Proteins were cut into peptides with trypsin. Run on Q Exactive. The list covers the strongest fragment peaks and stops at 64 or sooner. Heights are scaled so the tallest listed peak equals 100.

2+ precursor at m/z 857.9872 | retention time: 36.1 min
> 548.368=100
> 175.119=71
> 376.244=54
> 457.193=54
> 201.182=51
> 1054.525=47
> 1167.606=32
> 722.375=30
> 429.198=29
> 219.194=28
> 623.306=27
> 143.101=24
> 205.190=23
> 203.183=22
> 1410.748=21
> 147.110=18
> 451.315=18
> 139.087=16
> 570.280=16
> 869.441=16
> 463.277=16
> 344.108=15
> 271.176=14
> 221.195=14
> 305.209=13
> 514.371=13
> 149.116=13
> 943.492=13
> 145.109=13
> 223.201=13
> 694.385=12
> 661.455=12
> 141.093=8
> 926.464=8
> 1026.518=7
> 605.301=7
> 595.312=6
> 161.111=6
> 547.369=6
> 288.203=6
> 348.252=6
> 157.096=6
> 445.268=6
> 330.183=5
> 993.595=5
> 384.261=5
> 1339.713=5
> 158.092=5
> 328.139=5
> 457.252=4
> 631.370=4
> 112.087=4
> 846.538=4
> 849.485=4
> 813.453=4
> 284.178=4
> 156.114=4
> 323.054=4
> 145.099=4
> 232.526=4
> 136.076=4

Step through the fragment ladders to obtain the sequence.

A neutral mass of 1713.960 Da follows from the precursor at m/z 857.9872 with charge 2+.

y series read C-terminus first; origin at water plus a proton (19.018):
y1 451.315: +432.297 = K(+304.21)
y2 548.368: +97.053 = P
y3 661.455: +113.087 = L/I
y5 846.538: +185.083 = a gap, perhaps A + N, or G + Q
y6 993.595: +147.057 = F
y? 1339.713: +346.118 = a gap, perhaps C(+57.02) + W
From: last y ion; to: whole peptide (MH+); difference: 375.25 = A with the terminal +304.21

b series read N-terminus first; origin at a proton (1.007):
b1 376.244: +375.237 = A with the terminal +304.21
b2 463.277: +87.033 = S
b3 623.306: +160.029 = C(+57.02)
b4 722.375: +99.069 = V
b5 869.441: +147.066 = F
b6 926.464: +57.023 = G
b7 1054.525: +128.061 = Q
b8 1167.606: +113.081 = L/I
MH+ - H2O - last b ion: 529.35 = a gap, perhaps K(+304.21) + P

Sequence matched: (itraq8)-ASC(cam)VFGQLPK(itraq8) (theoretical mass 1713.970 Da). Telling L from I takes more than these masses.

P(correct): 99%
Identified fragments:
mz,ion
305.209,intact tag
348.252,a1
376.244,b1
445.268,b2-H2O
451.315,y1
463.277,b2
548.368,y2
595.312,a3
605.301,b3-H2O
623.306,b3
661.455,y3
694.385,a4
722.375,b4
846.538,y5
869.441,b5
926.464,b6
993.595,y6
1054.525,b7
1167.606,b8
1339.713,y9